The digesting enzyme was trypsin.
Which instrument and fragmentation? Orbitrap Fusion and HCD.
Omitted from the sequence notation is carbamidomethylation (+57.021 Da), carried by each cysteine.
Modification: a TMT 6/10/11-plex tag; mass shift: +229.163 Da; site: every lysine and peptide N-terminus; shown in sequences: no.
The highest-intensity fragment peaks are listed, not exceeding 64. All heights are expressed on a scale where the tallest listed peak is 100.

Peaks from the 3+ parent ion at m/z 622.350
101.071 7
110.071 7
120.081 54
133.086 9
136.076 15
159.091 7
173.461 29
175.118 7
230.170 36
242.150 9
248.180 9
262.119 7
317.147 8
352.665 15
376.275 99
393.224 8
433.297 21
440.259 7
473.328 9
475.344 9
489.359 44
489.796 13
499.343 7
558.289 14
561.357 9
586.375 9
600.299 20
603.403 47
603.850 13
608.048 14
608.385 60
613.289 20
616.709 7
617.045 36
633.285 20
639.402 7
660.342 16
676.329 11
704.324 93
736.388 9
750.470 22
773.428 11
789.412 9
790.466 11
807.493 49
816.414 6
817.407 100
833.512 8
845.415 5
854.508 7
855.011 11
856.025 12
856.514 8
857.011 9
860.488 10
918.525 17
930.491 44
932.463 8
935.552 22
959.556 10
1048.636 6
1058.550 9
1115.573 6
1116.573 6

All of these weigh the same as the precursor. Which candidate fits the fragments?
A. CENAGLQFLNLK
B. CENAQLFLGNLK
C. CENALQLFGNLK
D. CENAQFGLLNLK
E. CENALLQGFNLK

E, namely CENALLQGFNLK. Matched b and y ions: 5 for A, 5 for B, 9 for C, 5 for D and 13 for E.

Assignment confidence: confident
Annotated peaks:
  817.407 b5
  376.275 y1
  704.324 b4
  120.081 imm(F)
  807.493 y5
  603.403 y3
  489.359 y2
  930.491 b6
  230.170 intact tag
  750.470 y4
  935.552 y6
  633.285 b3
  918.525 y6-NH3
  790.466 y5-NH3
  676.329 a4
  789.412 a5
  586.375 y3-NH3
  242.150 internal LQ
  1058.550 b7
  262.119 internal FN
  101.071 imm(Q)
  1116.573 b8 M+1
  1115.573 b8
  1048.636 y7